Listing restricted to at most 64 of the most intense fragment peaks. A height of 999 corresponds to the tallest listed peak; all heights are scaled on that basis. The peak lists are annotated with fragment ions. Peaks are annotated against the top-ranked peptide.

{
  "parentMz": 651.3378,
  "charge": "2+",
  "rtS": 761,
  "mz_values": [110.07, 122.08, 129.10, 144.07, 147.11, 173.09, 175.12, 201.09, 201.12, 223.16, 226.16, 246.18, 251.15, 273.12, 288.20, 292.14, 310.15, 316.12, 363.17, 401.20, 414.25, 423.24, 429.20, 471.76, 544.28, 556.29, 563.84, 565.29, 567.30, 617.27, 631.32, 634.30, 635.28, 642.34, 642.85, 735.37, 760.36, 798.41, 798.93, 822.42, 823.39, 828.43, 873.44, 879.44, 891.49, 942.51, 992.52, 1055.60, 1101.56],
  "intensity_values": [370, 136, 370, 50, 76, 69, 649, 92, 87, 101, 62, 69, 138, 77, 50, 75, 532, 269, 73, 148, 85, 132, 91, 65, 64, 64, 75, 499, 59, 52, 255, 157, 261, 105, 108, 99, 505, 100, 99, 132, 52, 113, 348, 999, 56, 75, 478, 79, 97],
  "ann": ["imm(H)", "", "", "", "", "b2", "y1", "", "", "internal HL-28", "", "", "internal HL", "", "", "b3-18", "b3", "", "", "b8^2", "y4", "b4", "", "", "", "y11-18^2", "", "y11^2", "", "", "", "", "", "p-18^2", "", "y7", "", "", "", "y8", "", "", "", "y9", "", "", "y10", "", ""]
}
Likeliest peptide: TAHLGSFSSPAAR
Confidence: confident
Elemental formula: C56H88N18O18
Precursor error: +6.6 ppm
Organism: Acididesulfobacillus acetoxydans
Precursor neutral mass: 1300.661 Da
Order not shown by the fragments: T1-A2, F7-S8, P10-A12
Another precursor seems to contribute: AEDIIESGQSPR (2+, m/z 651.33): b2 201.09, b3 316.12, b4 429.20, y5 544.28, y6 631.32, y7 760.36, y8 873.44, y10 1101.56

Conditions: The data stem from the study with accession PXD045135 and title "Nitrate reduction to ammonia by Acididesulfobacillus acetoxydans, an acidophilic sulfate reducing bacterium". In terms of species, the sample is from Acididesulfobacillus acetoxydans. Recorded for this sample: strain: DSM 29876; material: cells; medium: anoxic basal medium with glycerol and yeast extract; time: mid-exponential phase; treatment: nitrate as electron acceptor (20 mM nitrate). Proteolysis was carried out with trypsin. Acquisition: HCD on Orbitrap Exploris 480.